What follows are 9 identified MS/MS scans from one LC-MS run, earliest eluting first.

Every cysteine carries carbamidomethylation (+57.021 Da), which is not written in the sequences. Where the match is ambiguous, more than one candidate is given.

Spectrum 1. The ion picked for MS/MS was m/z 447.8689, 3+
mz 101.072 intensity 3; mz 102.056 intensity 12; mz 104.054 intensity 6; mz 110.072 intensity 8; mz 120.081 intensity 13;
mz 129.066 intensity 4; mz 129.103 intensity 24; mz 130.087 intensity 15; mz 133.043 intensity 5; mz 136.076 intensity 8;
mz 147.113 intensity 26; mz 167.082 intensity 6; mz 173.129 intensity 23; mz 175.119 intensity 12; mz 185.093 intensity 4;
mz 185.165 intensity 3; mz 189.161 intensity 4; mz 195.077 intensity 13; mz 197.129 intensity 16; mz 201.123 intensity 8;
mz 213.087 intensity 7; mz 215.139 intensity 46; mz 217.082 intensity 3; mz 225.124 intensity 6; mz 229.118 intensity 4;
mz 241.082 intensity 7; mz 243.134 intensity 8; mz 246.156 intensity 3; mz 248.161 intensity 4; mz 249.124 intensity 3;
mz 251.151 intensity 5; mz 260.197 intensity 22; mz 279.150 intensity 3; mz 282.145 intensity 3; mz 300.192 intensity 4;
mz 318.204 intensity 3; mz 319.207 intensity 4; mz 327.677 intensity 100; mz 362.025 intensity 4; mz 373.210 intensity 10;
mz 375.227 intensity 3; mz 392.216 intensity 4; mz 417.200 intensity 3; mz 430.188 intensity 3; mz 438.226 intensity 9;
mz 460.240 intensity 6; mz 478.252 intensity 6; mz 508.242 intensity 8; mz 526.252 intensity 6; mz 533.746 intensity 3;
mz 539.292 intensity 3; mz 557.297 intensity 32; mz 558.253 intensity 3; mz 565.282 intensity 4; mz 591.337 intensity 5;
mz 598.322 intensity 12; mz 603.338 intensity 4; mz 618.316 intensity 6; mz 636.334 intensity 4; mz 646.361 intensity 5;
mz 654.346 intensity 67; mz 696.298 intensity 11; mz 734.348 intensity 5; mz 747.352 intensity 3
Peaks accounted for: y1 +K at 147.113, y2 +L at 260.197, y3 +D at 375.227, y5 +LD at 603.338, y1-H2O at 129.103, y1-NH3 at 130.087, y9-NH3 2+ at 533.746, b2-H2O at 241.082, a1 at 102.056, immonium H at 110.072
Possible identities:
* EENNDHLDDLK (0.90)
PTMs: none
Precursor error: +0.3 ppm
From protein: Ubiquitin carboxyl-terminal hydrolase 8 (USP8, A0A8V0Z7V4)
Species: Gallus gallus

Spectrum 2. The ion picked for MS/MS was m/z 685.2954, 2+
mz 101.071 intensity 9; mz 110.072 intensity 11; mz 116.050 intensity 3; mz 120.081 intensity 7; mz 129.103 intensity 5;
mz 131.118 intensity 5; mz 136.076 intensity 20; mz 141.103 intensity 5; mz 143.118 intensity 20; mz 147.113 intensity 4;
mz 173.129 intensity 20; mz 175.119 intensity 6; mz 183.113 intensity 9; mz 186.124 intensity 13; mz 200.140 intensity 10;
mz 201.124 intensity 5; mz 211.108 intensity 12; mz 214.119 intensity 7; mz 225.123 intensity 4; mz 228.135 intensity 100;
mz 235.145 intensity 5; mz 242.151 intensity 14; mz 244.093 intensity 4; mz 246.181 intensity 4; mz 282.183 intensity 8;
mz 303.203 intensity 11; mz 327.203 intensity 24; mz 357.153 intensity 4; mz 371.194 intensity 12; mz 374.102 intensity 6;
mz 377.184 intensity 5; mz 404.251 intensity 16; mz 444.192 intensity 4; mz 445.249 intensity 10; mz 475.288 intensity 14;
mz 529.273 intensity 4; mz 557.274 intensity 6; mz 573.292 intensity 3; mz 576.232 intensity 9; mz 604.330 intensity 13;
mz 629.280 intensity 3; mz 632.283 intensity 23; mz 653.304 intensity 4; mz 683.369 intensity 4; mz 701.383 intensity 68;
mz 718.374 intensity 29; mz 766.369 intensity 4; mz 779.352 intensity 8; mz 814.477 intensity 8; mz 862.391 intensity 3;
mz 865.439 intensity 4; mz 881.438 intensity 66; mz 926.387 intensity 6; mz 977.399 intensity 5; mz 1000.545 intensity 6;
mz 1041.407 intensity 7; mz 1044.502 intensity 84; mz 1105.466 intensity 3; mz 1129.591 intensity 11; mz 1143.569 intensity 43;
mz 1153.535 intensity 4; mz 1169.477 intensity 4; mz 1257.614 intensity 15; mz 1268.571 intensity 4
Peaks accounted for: y1 +R at 175.119, y5 at 632.283, y6 +F at 779.352, y7 +M[+15.9949] at 926.387, y8 +D at 1041.407, y9 +Q at 1169.477, b2 +SI at 201.124, y7-CH4SO at 862.391, y9-H2O 2+ at 576.232, b2-H2O at 183.113, a2 at 173.129, immonium Q at 101.071, immonium F at 120.081
Possible identities:
* SIQDM[+15.9949]FPNMDR (0.90)
PTMs: oxidation on M5
Precursor error: -2.9 ppm
From protein: Toll-interacting protein (TOLLIP, Q5ZK05)
Species: Gallus gallus
Another precursor seems to contribute: IQEWIPPTTASK, charge 2, m/z 685.87; its peaks: y1 at 147.113, b2 at 242.151, b3 at 371.194, b4 at 557.274, y6 at 604.330, y7 at 701.383, y9 at 1000.545, y10 at 1129.591

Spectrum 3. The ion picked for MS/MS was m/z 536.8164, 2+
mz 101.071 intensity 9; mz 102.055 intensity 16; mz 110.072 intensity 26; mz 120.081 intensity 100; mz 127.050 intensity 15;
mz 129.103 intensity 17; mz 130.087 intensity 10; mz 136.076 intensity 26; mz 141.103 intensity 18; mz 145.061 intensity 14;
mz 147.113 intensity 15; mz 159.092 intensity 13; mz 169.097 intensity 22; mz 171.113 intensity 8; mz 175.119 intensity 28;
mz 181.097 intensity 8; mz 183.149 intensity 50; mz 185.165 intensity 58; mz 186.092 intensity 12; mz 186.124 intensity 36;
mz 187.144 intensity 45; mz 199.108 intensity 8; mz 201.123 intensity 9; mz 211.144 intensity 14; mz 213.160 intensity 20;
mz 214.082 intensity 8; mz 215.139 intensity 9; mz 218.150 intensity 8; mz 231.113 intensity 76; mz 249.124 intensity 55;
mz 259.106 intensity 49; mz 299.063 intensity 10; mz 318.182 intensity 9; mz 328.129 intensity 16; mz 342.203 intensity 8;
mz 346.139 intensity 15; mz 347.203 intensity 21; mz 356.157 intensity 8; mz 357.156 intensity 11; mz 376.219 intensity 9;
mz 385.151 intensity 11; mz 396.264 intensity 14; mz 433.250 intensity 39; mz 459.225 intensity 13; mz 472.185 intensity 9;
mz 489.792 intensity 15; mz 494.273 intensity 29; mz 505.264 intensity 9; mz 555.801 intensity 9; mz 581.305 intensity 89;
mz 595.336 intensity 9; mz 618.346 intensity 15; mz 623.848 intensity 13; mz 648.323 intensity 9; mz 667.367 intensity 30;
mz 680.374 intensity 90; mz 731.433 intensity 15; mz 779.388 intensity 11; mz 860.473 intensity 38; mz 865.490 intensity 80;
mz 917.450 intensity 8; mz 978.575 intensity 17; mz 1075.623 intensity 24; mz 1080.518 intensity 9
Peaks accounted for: y1 +K at 147.113, y2 +A at 218.150, y4 +SA at 376.219, y5 +E at 505.264, y6 +L at 618.346, y7 +L at 731.433, y8 +E at 860.473, b2 +LV at 213.160, b3 +E at 342.203, y1-H2O at 129.103, y1-NH3 at 130.087, y2-NH3 at 201.123, a2 at 185.165, immonium E at 102.055
Possible identities:
* LVELLESAAK (0.90)
PTMs: none
Precursor error: +0.6 ppm
From protein: MYB binding protein 1a (MYBBP1A, A0A8V1AI99)
Species: Gallus gallus

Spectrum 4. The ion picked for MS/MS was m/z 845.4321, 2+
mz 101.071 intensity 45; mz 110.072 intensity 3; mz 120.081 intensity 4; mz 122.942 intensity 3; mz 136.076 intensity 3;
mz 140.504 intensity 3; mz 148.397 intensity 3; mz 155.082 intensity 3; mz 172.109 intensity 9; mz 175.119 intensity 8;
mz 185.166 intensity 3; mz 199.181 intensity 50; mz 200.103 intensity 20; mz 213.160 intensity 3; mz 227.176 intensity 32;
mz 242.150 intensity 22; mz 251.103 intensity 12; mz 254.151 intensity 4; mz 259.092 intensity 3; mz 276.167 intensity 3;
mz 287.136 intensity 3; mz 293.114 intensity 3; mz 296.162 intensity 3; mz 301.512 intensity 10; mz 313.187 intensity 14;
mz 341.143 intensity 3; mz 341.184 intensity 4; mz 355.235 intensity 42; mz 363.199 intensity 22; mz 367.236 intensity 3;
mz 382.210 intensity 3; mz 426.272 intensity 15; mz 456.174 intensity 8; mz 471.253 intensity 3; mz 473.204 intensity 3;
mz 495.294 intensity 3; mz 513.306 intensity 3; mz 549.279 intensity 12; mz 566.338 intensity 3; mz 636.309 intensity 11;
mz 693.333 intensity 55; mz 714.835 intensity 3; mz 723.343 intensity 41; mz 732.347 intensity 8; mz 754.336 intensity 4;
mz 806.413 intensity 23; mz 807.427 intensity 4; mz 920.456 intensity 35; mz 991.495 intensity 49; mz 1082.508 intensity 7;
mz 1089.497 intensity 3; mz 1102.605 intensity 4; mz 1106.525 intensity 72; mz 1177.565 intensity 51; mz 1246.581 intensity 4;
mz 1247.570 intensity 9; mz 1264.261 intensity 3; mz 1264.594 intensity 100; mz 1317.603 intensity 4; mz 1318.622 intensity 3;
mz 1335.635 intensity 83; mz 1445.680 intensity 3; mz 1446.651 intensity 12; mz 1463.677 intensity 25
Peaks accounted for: y1 +R at 175.119, y2 +T at 276.167, y3 +S at 363.199, y4 +W at 549.279, y5 +S at 636.309, y6 +G at 693.333, y7 +L at 806.413, y8 +N at 920.456, y9 +A at 991.495, y10 +D at 1106.525, y11 +A at 1177.565, y12 +S at 1264.594, y13 +A at 1335.635, y14 +Q at 1463.677, y14 2+ at 732.347, b2 +IL at 227.176, b3 +Q at 355.235, b4 +A at 426.272, b5 +S at 513.306, y10-NH3 at 1089.497, y12-H2O at 1246.581, y12-NH3 at 1247.570, y14-H2O at 1445.680, y14-NH3 at 1446.651, y14-H2O 2+ at 723.343, b5-H2O at 495.294, a2 at 199.181, QA-CO internal at 172.109, QA internal at 200.103, LQ internal at 242.150, QAS internal at 287.136, LQA internal at 313.187, immonium Q at 101.071
Possible identities:
* ILQASADANLGSWSTR (0.99)
PTMs: none
Precursor error: +0.9 ppm
From protein: tRNA (32-2'-O)-methyltransferase regulator THADA (THADA, A8C754)
Species: Gallus gallus

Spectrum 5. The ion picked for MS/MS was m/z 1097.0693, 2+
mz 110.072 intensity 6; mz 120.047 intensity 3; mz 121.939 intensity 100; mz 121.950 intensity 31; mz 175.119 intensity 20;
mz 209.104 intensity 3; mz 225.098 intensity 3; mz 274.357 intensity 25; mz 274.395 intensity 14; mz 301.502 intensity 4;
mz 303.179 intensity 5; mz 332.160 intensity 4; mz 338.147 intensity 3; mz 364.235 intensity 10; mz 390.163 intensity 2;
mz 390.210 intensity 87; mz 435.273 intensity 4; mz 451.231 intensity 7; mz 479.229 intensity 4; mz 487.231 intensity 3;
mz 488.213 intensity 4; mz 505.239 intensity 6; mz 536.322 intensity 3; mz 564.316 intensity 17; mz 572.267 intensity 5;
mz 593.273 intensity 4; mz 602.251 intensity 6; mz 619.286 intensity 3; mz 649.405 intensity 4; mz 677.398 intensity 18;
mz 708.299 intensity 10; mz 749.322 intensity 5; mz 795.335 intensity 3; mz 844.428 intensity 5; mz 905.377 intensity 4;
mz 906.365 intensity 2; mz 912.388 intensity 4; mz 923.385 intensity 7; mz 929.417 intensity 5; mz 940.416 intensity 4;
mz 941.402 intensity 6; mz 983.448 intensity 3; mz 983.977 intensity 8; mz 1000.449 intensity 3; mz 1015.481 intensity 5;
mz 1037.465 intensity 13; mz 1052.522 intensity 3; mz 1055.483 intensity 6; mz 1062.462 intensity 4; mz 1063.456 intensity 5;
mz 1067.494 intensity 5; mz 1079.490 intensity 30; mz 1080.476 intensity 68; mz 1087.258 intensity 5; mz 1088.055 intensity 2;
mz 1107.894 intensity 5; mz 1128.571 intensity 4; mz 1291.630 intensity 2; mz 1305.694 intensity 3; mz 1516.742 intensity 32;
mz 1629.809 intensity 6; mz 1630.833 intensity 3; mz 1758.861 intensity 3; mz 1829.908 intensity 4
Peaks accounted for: y1 +R at 175.119, y7 at 844.428, y9 +GN at 1015.481, y10 +L at 1128.571, y11 +Y at 1291.630, y13 +PQ at 1516.742, y14 +L at 1629.809, y15 +E at 1758.861, y16 +A at 1829.908, y17 2+ +H at 983.977, b3 +ILH at 364.235, b4 +A at 435.273, b5 +E at 564.316, b6 +L at 677.398, a5 at 536.322, a6 at 649.405, precursor-H2O 2+ at 1088.055, HAE internal at 338.147, LHAE internal at 451.231, immonium H at 110.072
Possible identities:
* ILHAELPQYLGNPQESLDR (0.99)
PTMs: none
Precursor error: +0.7 ppm
From protein: Trafficking protein particle complex subunit 12 (TRAPPC12, A0A8V0XFJ5)
Species: Gallus gallus

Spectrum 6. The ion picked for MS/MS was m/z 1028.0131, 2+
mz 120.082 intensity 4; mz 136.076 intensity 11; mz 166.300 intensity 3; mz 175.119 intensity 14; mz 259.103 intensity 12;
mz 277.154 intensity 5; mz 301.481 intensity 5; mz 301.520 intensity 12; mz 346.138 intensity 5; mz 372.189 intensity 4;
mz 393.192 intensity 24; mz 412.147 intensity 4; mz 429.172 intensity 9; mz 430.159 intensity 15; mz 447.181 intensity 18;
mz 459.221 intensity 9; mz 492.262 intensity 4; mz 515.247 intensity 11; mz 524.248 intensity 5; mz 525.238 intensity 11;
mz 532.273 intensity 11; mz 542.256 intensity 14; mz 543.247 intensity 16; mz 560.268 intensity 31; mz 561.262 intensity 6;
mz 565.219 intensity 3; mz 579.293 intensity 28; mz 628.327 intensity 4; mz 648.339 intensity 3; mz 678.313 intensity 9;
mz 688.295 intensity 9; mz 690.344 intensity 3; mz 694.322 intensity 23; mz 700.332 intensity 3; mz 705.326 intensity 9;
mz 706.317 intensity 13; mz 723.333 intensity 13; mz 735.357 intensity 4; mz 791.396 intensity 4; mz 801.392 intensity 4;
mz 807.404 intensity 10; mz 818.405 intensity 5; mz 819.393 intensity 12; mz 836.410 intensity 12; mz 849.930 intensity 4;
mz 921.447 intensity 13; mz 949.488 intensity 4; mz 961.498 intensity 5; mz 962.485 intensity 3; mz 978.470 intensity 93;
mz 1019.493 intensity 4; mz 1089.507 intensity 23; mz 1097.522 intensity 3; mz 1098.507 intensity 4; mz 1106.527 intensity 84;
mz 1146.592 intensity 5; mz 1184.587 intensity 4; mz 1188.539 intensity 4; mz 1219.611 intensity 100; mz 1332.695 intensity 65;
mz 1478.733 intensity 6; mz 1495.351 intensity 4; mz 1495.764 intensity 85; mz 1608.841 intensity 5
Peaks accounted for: y1 +R at 175.119, y3 +SM at 393.192, y4 +V at 492.262, y5 +S at 579.293, y6 +D at 694.322, y7 +I at 807.404, y8 +N at 921.447, y9 +G at 978.470, y10 +Q at 1106.527, y11 +L at 1219.611, y12 +L at 1332.695, y13 +Y at 1495.764, y14 +I at 1608.841, b5 at 447.181, b6 +I at 560.268, b7 +Y at 723.333, b8 +L at 836.410, y10-NH3 at 1089.507, y13-NH3 at 1478.733, b5-H2O at 429.172, b5-NH3 at 430.159, b6-H2O at 542.256, b6-NH3 at 543.247, b7-H2O at 705.326, b8-H2O at 818.405, b8-NH3 at 819.393, a6 at 532.273, precursor-NH3 2+ at 1019.493, SGN internal at 259.103, IY internal at 277.154, SSGN internal at 346.138, SGNI internal at 372.189, immonium Y at 136.076
Possible identities:
* TSSGNIYLLQGNIDSVSMR (0.99)
PTMs: none
Precursor error: +0.7 ppm
From protein: Mis18-binding protein 1 (MIS18BP1, A0A8V0Z4U5)
Species: Gallus gallus

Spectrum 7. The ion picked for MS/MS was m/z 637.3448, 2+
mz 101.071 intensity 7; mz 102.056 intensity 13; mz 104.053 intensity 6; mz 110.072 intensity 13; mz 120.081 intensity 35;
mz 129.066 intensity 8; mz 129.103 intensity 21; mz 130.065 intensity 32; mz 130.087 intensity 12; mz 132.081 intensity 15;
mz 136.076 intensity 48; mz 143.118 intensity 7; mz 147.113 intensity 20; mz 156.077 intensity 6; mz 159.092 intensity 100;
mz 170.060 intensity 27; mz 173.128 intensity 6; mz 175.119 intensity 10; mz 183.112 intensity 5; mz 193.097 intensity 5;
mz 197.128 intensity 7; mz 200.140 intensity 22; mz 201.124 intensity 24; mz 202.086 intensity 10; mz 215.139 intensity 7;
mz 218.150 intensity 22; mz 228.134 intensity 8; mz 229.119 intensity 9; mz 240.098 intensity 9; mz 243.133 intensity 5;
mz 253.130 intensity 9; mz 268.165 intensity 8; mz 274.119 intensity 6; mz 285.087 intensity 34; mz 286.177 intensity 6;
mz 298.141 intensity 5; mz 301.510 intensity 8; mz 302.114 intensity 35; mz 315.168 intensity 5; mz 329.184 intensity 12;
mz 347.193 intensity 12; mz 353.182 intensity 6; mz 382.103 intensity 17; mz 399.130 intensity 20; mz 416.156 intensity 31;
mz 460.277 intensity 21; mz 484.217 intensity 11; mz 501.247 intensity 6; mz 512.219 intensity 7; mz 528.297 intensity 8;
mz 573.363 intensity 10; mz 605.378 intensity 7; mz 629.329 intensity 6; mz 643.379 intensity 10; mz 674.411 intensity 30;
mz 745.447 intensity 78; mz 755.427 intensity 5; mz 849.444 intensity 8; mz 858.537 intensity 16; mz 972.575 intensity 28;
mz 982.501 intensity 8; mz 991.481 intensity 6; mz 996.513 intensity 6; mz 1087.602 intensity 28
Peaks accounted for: y1 +K at 147.113, y2 +A at 218.150, y3 +E at 347.193, y4 +L at 460.277, y5 +I at 573.363, y6 +T at 674.411, y7 +A at 745.447, y8 +I at 858.537, y9 +N at 972.575, y10 +D at 1087.602, b2 +WD at 302.114, b3 +N at 416.156, y1-H2O at 129.103, y1-NH3 at 130.087, y2-H2O at 200.140, y2-NH3 at 201.124, y3-H2O at 329.184, b3-NH3 at 399.130, b4-NH3 at 512.219, a2 at 274.119, TI-H2O internal at 197.128, TI internal at 215.139, NI internal at 228.134, LE internal at 243.133, IAT-H2O internal at 268.165, IAT internal at 286.177, immonium E at 102.056, immonium W at 159.092
Possible identities:
* WDNIATILEAK (0.99)
PTMs: none
Precursor error: +2.9 ppm

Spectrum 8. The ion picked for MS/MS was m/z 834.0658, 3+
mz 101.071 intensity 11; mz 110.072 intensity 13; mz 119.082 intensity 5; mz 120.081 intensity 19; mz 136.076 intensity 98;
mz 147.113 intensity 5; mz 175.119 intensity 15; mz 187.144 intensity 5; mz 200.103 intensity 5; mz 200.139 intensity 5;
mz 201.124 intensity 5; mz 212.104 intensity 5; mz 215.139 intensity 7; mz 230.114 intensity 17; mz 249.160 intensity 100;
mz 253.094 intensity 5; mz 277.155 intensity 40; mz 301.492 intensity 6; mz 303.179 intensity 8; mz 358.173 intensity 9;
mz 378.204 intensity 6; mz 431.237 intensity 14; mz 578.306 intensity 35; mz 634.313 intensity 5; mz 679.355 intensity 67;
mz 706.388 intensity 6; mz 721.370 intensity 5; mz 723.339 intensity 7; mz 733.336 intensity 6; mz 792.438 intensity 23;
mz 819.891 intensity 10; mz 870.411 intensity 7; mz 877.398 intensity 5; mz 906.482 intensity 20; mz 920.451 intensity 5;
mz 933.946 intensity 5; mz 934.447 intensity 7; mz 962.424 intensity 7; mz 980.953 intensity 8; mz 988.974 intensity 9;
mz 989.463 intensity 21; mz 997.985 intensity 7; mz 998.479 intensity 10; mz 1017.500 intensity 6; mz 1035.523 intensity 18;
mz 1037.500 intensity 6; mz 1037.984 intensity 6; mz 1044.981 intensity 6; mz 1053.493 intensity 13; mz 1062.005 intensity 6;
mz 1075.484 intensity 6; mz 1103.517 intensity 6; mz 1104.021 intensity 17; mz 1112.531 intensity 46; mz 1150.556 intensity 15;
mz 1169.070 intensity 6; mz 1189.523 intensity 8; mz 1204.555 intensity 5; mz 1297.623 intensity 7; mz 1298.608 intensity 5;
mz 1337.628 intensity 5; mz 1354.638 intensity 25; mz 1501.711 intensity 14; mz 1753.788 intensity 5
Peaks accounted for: y1 +R at 175.119, y2 +Q at 303.179, y3 +Q at 431.237, y4 +F at 578.306, y5 +T at 679.355, y6 +L at 792.438, y7 +N at 906.482, y8 +E at 1035.523, y9 +D at 1150.556, y10 +F at 1297.623, y11 +G at 1354.638, y12 +F at 1501.711, y13 2+ +H at 819.891, y14 +D at 1753.788, y14 2+ at 877.398, y15 2+ +I at 933.946, y17 2+ +QQ at 1062.005, y18 2+ +T at 1112.531, y19 2+ +L at 1169.070, b2 +YL at 277.155, b3 +T at 378.204, b12 2+ at 733.336, y11-NH3 at 1337.628, y16-H2O 2+ at 988.974, y16-NH3 2+ at 989.463, y17-NH3 2+ at 1053.493, y18-H2O 2+ at 1103.517, y18-NH3 2+ at 1104.021, a2 at 249.160, LT-CO internal at 187.144, TQ-H2O internal at 212.104, LT internal at 215.139, TQ internal at 230.114, DH internal at 253.094, TQQ internal at 358.173, immonium Q at 101.071, immonium H at 110.072, immonium F at 120.081, immonium Y at 136.076, y15 2+ M+1 at 934.447
Possible identities:
* YLTQQIDHFGFDENLTFQQR (0.99)
PTMs: none
Precursor error: -2.5 ppm
From protein: Lysosomal Pro-X carboxypeptidase (PRCP, A0A1D5PVG8)
Species: Gallus gallus

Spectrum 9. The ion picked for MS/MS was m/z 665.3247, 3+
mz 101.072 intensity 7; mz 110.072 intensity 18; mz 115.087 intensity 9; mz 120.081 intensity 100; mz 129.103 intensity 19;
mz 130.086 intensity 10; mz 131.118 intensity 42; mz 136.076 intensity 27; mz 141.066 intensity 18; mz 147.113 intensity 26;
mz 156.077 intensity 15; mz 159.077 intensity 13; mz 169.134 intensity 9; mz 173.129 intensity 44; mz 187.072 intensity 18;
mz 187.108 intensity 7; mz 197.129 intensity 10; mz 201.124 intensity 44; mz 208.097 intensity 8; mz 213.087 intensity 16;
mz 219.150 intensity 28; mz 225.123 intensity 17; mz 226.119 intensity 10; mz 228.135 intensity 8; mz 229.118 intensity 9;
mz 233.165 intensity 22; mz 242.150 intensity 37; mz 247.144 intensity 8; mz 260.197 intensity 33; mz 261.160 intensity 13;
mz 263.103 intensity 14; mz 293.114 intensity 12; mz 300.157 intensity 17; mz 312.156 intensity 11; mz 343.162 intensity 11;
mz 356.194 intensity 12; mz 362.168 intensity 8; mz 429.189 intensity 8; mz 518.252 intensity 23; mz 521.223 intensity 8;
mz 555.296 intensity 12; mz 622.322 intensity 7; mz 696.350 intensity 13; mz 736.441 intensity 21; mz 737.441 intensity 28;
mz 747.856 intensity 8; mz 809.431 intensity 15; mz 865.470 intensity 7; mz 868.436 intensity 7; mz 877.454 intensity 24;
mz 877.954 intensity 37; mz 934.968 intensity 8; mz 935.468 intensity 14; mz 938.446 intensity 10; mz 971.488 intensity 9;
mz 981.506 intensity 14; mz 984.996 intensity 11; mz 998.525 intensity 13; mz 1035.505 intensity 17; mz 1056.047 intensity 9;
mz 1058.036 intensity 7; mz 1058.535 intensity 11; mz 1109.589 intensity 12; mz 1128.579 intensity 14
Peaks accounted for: y1 +K at 147.113, y5 at 622.322, y8 +GCV at 938.446, y9 +P at 1035.505, y9 2+ at 518.252, b2 +EV at 229.118, b4 +YE at 521.223, y1-H2O at 129.103, y1-NH3 at 130.086, a2 at 201.124, immonium Q at 101.072, immonium Y at 136.076
Possible identities:
* EVYELPDIPGCVLM[+15.9949]QSK (0.90)
PTMs: oxidation on M14
Precursor error: -0.7 ppm

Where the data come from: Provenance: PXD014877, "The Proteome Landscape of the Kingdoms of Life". Conditions of this sample: organism: Gallus gallus; fraction: high-pH fraction 7. The sample was digested using trypsin. Peptides were fragmented with HCD and the spectra were recorded on Q Exactive.